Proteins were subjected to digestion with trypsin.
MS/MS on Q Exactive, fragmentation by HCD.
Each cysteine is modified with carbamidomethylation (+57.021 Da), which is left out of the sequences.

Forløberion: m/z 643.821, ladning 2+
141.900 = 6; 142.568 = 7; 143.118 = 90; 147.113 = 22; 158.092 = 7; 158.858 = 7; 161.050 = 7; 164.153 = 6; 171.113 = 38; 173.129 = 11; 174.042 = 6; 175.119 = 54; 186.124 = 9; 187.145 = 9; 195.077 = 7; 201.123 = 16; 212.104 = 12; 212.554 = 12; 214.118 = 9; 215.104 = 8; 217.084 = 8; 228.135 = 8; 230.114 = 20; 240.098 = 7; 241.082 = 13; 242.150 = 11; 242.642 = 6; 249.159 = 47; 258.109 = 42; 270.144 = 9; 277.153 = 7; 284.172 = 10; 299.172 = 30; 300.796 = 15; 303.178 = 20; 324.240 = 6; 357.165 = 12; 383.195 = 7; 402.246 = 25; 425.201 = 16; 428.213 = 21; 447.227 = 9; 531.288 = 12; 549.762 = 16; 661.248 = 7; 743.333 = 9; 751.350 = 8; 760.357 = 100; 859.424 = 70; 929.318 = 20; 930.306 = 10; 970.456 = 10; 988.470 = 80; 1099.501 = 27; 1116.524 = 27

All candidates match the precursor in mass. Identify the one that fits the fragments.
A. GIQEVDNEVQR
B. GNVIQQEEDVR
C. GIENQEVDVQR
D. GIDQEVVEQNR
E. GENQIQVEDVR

Answer: A
Matches (b and y ions) = 11 for A, 1 for B, 5 for C, 3 for D and 1 for E.

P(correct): 99%
Ions assigned: a2 at 143.118, y1-NH3 at 158.092, b2 at 171.113, y1 at 175.119, VD internal at 215.104, VQ internal at 228.135, QE-CO internal at 230.114, QE-H2O internal at 240.098, IQ internal at 242.150, QE internal at 258.109, b3 at 299.172, y2 at 303.178, y3 at 402.246, b4 at 428.213, y4 at 531.288, y9-H2O++ at 549.762, y6-NH3 at 743.333, y6 at 760.357, y7 at 859.424, y8-H2O at 970.456, y8 at 988.470, y9-NH3 at 1099.501, y9 at 1116.524